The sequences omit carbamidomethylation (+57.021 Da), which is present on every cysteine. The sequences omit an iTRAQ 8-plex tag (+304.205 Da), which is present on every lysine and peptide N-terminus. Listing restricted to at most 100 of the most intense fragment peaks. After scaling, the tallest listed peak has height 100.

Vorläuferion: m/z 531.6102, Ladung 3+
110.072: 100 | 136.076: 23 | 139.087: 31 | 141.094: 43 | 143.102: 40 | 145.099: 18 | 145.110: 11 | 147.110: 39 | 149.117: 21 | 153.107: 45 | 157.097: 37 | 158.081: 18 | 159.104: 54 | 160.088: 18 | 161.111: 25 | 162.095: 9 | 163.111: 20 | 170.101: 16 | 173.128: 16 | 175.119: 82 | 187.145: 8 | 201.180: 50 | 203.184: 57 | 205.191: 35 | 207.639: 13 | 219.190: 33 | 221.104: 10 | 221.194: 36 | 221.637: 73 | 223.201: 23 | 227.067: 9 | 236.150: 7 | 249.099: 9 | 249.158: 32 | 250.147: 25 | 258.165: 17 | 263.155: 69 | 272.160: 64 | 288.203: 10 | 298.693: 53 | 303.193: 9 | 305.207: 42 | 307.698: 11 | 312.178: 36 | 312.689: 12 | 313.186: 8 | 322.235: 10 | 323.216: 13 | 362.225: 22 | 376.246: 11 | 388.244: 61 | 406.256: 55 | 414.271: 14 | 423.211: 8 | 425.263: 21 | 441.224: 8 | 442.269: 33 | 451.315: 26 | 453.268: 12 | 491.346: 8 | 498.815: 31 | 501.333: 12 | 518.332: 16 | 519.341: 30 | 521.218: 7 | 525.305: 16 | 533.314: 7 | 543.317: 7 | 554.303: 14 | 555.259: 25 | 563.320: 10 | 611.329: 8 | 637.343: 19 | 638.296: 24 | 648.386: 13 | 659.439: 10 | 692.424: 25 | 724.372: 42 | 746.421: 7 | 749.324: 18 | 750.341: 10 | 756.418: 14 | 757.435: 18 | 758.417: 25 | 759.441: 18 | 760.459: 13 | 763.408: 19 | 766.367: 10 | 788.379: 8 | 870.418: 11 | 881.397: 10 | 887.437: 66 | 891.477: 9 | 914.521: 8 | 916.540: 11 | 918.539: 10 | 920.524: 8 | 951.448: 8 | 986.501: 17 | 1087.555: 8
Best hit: HTVYSM[Oxidation]EHIR
Reliability: secure, 99%
Molecular formula: C62[13C]7H109N20[15N]O20S
Explained intensity: 30%
Bonds covered: 8 of 9
Precursor neutral mass: 1591.809 Da
Order not shown by the fragments: S5-M6
Ion assignments: 110.072: immonium H; 136.076: immonium Y; 175.119: y1; 221.637: b1++; 263.155: b2-H2O++; 272.160: b2++; 288.203: y2; 312.689: b3-H2O++; 414.271: a1; 425.263: y3; 442.269: b1; 525.305: b2-H2O; 543.317: b2; 554.303: y4; 637.343: y5-CH4SO; 724.372: y6-CH4SO; 788.379: y6; 887.437: y7-CH4SO; 951.448: y7; 986.501: y8-CH4SO; 1087.555: y9-CH4SO

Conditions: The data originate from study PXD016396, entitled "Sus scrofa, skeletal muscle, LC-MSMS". The origin of the sample is Sus scrofa domesticus. The sample: run type: fraction series; strain: Duroc x Landrace x Large White crossbred; material: longissimus dorsi skeletal muscle; multiplexed diets: control (1.31% lysine), lysine deficiency (0.83% lysine), lysine rescue, pooled reference; fraction: 12. Proteolytic enzyme: trypsin. The instrument in this experiment was Orbitrap Fusion; ions were fragmented by HCD.